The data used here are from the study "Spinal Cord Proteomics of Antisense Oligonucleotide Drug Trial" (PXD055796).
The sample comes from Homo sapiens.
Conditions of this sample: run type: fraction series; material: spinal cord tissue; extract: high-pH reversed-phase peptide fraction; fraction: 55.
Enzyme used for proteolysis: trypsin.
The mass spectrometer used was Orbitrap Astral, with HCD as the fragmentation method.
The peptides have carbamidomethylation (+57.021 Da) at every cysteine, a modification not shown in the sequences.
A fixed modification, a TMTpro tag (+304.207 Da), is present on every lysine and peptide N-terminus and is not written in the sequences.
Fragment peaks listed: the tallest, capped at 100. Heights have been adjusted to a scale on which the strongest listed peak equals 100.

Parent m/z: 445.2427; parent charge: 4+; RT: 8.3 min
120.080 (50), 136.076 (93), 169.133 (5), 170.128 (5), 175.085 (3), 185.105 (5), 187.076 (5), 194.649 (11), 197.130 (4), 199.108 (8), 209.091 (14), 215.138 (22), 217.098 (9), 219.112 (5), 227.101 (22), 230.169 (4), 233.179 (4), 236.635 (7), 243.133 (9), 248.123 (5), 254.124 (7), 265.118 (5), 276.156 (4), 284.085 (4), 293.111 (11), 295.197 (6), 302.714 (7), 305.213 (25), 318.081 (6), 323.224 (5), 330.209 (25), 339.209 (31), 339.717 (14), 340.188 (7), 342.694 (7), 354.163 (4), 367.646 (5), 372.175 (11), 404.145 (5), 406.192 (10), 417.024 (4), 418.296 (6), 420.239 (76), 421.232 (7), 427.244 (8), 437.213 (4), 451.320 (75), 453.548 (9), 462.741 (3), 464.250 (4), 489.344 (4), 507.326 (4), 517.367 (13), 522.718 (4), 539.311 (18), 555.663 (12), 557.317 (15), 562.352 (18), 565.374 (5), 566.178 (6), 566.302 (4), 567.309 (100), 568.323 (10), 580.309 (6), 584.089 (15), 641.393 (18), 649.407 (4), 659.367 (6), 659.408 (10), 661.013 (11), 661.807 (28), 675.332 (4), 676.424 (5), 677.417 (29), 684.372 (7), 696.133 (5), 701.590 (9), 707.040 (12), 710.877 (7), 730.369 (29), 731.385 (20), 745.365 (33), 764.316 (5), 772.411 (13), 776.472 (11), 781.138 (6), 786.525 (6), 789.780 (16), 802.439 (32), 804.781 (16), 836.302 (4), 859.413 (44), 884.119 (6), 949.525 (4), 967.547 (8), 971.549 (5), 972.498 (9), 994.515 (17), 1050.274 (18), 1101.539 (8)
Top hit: DFYELEPEK, 99%
Modifications: only the fixed ones; Chemical formula: C70[13C]14H126N12[15N]4O25; Calculated mass: 1776.9431 Da; Error: -0.8 ppm; Explained intensity: 54%; From protein: Glycogen phosphorylase, brain form (PYGB, P11216); Location: 471-479; Taxon: Homo sapiens; Residues whose order the peaks leave open: P7-E8
Assigned peaks: 120.080 is imm. F, 136.076 is imm. Y, 199.108 is int(EP-CO), 209.091 is int(EP-H2O), 215.138 is int(EL-CO), 227.101 is int(EP), 243.133 is int(EL), 265.118 is int(YE-CO), 293.111 is int(YE), 305.213 is cleaved tag, 330.209 is y3-H2O^2, 339.209 is y3^2, 340.188 is int(LEP), 354.163 is int(ELE-H2O), 372.175 is int(ELE), 420.239 is b1, 451.320 is y1, 539.311 is a2, 562.352 is y2-H2O, 567.309 is b2, 659.408 is y3-H2O, 677.417 is y3, 730.369 is b3, 859.413 is b4, 972.498 is b5, 1101.539 is b6